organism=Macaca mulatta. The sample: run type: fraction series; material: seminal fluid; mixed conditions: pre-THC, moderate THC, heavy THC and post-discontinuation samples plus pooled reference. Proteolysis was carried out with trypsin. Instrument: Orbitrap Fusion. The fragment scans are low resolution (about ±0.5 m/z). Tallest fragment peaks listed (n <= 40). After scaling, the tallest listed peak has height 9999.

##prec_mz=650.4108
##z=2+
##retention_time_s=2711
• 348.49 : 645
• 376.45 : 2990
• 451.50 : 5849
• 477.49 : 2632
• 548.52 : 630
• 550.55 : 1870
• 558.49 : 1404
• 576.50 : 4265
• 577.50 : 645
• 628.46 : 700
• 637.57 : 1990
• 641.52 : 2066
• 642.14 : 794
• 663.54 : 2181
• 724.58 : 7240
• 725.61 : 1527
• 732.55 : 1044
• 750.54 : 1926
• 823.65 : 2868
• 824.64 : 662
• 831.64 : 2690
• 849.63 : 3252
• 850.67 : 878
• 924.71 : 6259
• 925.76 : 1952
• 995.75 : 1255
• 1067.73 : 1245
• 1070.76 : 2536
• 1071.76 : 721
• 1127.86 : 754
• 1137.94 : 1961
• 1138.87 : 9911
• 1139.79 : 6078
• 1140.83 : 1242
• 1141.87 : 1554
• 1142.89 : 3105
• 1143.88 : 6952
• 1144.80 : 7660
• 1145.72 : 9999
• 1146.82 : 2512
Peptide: (tmtpro)-ATVSSVK(tmtpro)
Match confidence: 99%
Modifications: a TMTpro tag on the N-terminus and a TMTpro tag on K7; Monoisotopic mass: 1298.8055 Da; Explained intensity: 49%; Cleavages seen: 6 of 6
Interpreted peaks: 348.49 -> a1, 376.45 -> b1, 451.50 -> y1, 477.49 -> b2, 548.52 -> a3, 550.55 -> y2, 558.49 -> b3-H2O, 576.50 -> b3, 577.50 -> b3 13C, 637.57 -> y3, 641.52 -> parent-H2O++, 663.54 -> b4, 724.58 -> y4, 725.61 -> y4 13C, 732.55 -> b5-H2O, 750.54 -> b5, 823.65 -> y5, 824.64 -> y5 13C, 831.64 -> b6-H2O, 849.63 -> b6, 850.67 -> b6 13C, 924.71 -> y6, 925.76 -> y6 13C